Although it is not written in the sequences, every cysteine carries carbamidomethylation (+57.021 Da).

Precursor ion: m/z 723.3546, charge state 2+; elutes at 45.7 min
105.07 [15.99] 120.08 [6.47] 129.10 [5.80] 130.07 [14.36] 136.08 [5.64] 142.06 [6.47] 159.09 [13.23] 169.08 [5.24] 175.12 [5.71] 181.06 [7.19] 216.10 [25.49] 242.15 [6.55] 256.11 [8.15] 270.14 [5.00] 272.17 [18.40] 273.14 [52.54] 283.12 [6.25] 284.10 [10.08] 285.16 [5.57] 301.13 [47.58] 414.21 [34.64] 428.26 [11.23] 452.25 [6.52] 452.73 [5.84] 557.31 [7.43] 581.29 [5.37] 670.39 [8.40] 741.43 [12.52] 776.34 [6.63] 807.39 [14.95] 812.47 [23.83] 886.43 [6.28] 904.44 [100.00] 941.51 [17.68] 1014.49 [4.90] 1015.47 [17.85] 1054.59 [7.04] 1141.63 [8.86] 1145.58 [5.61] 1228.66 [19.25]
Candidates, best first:
1. NWLQPPEEGFTK [0.99]
Modified residues: none
Formula: C67H96N16O20
Precursor error: -2.8 ppm
Protein's organism: Gibberella zeae
Fragment ions: imm. F at 120.08, y1-H2O at 129.10, imm. W at 159.09, int LQ at 242.15, a2 at 273.14, b2-H2O at 283.12, b2-NH3 at 284.10, b2 at 301.13, b3 at 414.21, y4 at 452.25, y8 2+ at 452.73, y5 at 581.29, y7 at 807.39, y8-H2O at 886.43, y8 at 904.44, y9-H2O at 1014.49, y9-NH3 at 1015.47, y10 at 1145.58

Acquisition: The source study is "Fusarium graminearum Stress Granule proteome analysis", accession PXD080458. The sample was obtained from Fusarium graminearum. Conditions of this sample: extract: stress granule-enriched fraction. Digestion protease: trypsin. Spectra from Q Exactive.